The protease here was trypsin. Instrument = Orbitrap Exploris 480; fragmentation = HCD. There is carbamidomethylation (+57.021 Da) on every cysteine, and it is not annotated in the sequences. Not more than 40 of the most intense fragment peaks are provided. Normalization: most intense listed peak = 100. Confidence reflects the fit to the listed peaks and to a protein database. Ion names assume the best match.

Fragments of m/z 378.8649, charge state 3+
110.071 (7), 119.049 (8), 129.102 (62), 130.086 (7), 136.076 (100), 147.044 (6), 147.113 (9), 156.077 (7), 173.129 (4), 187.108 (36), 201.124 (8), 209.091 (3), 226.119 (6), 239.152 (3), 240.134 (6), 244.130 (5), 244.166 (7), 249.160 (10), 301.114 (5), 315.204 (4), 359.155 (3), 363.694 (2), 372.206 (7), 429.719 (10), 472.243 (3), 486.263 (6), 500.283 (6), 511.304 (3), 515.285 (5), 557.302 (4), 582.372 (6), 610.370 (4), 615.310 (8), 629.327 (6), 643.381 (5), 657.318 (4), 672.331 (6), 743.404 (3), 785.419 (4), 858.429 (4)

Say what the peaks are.
y2 +PA at 187.108; y3 +K at 315.204; y5 +GQ at 500.283; y6 +D at 615.310; y7 +K at 743.404; y7^2 at 372.206; y8 +D at 858.429; y8^2 at 429.719; y9^2 +L at 486.263; y7-17^2 at 363.694; a2 at 249.160; int(DK) at 244.130; int(DGQ) at 301.114; int(DKD) at 359.155; int(LDKD) at 472.243; imm(Y) at 136.076

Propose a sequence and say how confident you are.
YLDKDGQKPA [0.99]

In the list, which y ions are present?
y2, y3, y5, y6, y7, y8 and y9.

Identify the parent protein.
Amine oxidase (aoc2, A0A8M1N4I9), residues 107 to 116.